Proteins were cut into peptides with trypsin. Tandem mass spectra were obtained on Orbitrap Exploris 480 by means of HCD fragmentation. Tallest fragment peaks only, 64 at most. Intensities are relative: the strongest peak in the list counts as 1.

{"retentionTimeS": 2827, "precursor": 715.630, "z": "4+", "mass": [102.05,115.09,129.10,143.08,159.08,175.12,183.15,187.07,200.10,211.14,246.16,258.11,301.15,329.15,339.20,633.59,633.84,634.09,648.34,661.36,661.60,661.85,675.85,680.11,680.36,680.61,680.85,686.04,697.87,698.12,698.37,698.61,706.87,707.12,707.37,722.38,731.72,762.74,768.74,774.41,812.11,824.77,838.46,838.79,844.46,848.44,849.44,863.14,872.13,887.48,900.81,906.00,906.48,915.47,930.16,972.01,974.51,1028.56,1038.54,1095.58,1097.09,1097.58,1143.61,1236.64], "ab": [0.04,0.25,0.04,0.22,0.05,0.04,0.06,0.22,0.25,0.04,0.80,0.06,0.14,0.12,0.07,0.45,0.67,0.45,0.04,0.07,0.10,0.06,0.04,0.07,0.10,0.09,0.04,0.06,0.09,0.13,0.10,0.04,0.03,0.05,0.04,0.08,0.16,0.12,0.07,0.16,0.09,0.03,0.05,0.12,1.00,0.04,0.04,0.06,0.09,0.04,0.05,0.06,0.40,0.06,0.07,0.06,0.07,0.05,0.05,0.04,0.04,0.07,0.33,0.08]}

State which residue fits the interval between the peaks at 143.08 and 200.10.
They sit 57.02 apart, and that matches glycine (G) (residue mass 57.02).

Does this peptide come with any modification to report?
No, nothing to report.

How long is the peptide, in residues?
25 residues.

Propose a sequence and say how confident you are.
AAGEPLQHLLGVTEFFRRDFLTDAR
Estimated confidence: almost certain

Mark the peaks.
102.05,Imm-E
115.09,a(2)
143.08,b(2)
159.08,int(GE-CO)
175.12,y(1)
183.15,int(PL-CO)
187.07,int(GE)
200.10,b(3)
211.14,int(PL)
246.16,y(2)
258.11,int(AGE)
301.15,a(4)
329.15,b(4)
339.20,int(PLQ)
648.34,y(16)+++
680.11,y(23)++++
680.36,y(23)++++ isotope
680.61,y(23)++++ 2nd isotope
686.04,y(17)+++
697.87,y(24)++++
698.12,y(24)++++ isotope
698.37,y(24)++++ 2nd isotope
698.61,y(24)++++ 3rd isotope
722.38,y(6)
731.72,y(18)+++
774.41,y(19)+++
812.11,y(20)+++
844.46,y(21)+++
872.13,b(23)+++
887.48,y(22)+++
906.48,y(23)+++
915.47,y(15)++
930.16,y(24)+++
972.01,y(16)++
1028.56,y(17)++
1097.09,y(18)++